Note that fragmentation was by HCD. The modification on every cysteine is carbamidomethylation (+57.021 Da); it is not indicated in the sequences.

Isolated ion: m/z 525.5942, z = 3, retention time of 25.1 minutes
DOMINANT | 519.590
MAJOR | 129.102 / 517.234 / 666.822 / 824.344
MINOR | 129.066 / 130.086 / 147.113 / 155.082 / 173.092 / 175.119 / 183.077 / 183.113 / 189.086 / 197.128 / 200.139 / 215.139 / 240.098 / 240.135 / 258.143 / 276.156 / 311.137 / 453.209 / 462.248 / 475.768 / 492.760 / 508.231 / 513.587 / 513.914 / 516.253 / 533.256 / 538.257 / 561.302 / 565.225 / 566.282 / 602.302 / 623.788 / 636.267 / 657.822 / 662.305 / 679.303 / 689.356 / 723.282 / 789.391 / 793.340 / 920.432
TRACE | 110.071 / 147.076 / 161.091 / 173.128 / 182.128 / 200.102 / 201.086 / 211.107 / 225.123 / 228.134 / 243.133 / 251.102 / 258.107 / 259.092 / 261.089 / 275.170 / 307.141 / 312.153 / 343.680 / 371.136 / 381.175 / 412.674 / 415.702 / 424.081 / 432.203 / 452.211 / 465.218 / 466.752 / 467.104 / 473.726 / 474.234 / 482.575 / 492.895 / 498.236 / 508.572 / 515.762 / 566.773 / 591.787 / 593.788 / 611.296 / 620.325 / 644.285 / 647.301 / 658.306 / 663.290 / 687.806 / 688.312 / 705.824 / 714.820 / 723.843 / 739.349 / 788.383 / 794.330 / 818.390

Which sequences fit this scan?
* ELEKEQEQEREK (confidence 0.99)

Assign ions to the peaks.
519.590 = prec-H2O^3+, 129.102 = y(1)-H2O, 666.822 = y(10)^2+, 147.113 = y(1), 215.139 = a(2), 602.302 = y(9)^2+, 130.086 = y(1)-NH3, 538.257 = y(8)^2+, 258.143 = y(2)-H2O, 657.822 = y(10)-H2O^2+, 276.156 = y(2), 689.356 = y(5), 561.302 = y(4), 658.306 = y(10)-NH3^2+, 225.123 = b(2)-H2O, 473.726 = y(7)^2+, 482.575 = y(11)^3+, 714.820 = b(11)^2+, 818.390 = y(6), 739.349 = b(6)-H2O, 593.788 = y(9)-NH3^2+, 243.133 = b(2), 465.218 = y(7)-NH3^2+, 611.296 = b(5)-H2O, 705.824 = b(11)-H2O^2+